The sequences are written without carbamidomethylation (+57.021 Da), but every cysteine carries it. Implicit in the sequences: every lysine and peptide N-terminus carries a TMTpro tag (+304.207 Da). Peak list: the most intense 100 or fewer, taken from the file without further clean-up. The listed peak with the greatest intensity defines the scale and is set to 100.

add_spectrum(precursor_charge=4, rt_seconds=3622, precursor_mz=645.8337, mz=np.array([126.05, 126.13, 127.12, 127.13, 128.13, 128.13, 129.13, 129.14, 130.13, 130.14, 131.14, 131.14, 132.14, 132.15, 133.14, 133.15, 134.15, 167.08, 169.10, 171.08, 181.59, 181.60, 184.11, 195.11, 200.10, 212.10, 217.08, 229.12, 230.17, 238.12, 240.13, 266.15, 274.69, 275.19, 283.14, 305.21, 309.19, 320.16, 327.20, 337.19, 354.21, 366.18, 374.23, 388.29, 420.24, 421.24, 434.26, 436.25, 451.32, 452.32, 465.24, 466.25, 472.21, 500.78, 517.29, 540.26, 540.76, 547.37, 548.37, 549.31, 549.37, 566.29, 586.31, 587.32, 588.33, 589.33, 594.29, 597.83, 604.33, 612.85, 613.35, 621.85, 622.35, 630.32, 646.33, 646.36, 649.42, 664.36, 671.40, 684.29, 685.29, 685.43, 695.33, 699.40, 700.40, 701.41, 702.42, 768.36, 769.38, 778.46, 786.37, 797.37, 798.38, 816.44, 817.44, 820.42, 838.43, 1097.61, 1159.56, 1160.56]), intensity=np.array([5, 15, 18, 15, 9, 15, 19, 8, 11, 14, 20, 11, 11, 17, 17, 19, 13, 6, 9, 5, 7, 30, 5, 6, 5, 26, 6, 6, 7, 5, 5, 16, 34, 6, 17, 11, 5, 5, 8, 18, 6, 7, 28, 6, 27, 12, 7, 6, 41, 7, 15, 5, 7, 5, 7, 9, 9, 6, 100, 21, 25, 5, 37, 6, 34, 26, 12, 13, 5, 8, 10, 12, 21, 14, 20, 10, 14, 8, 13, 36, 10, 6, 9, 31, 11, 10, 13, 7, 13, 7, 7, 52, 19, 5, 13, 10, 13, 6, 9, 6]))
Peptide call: S(+79.97)PDLPNATSAPPAAQETPK
Reliability: fairly confident, 90%
PTMs: phosphorylation on S1
Molecular formula: C97[13C]14H181N24[15N]4O39P
Calculated monoisotopic mass: 2579.3129 Da
Error: -2.8 ppm
Matched intensity: 58%
Bonds covered: 8 of 18
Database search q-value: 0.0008
Residues the ladder does not order: P2-D3, P5-A10, P11-Q15
What each peak is: 126.13 reporter ion; 127.12 reporter ion; 127.13 reporter ion; 128.13 reporter ion; 128.13 reporter ion; 129.13 reporter ion; 129.14 reporter ion; 130.13 reporter ion; 130.14 reporter ion; 131.14 reporter ion; 131.14 reporter ion; 132.14 reporter ion; 132.15 reporter ion; 133.14 reporter ion; 133.15 reporter ion; 134.15 reporter ion; 240.13 PAA internal; 266.15 APP internal; 274.69 y2^2+; 275.19 y2^2+ isotope; 283.14 PNA internal; 305.21 cleaved tag; 337.19 APPA internal; 451.32 y1; 452.32 y1 isotope; 465.24 PPAAQ internal; 466.25 PPAAQ internal isotope; 472.21 b1; 548.37 y2; 549.37 y2 isotope; 586.31 b3-H3PO4; 587.32 b3-H3PO4 isotope; 594.29 PPAAQE internal; 612.85 y9-H2O^2+; 613.35 y9-H2O^2+ isotope; 621.85 y9^2+; 649.42 y3; 684.29 b3; 685.29 b3 isotope; 699.40 b4-H3PO4; 700.40 b4-H3PO4 isotope; 769.38 a4; 778.46 y4; 797.37 b4; 798.38 b4 isotope

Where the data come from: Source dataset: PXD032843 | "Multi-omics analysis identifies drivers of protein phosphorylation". Origin (species): Mus musculus. Recorded for this sample: strain: Collaborative Cross strains (mixed in multiplex); material: heart; treatment: fasted 6 hours; extract: Fe-NTA phosphopeptide enrichment; multiplexed samples: male and female mice of 58 Collaborative Cross strains plus pooled reference. The proteins had been digested by trypsin. Fragmentation: HCD.